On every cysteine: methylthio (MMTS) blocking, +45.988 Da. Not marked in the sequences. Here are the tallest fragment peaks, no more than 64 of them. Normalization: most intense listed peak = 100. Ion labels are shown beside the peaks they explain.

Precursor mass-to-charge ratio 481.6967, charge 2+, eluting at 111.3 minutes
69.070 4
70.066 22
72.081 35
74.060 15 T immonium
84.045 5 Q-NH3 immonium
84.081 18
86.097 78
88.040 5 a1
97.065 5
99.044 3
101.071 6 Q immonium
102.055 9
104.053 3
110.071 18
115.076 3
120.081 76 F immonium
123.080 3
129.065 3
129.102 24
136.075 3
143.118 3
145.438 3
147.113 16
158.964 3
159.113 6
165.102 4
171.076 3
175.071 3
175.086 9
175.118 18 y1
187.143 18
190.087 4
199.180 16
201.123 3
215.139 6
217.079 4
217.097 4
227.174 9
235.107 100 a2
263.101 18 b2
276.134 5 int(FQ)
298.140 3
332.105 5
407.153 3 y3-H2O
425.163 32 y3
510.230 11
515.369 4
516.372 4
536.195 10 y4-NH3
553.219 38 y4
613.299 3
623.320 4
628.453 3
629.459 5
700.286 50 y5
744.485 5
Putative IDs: {"DFFQTCR": "probable, 95%"}
PTMs: only the fixed ones; Chemical formula: C41H59N11O12S2; Mass error: +0.2 ppm; Bond coverage: 4 of 6; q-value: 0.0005; Observed mass: 961.379 Da; Residues the ladder does not order: D1-F2, T5-C6

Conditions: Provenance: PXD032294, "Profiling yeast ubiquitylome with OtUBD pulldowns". Taxonomy: Saccharomyces cerevisiae. Recorded for this sample: material: whole cell lysate, affinity pulldown eluate; medium: YPD; time: mid-exponential phase. Protease used: trypsin. The data come from Q Exactive.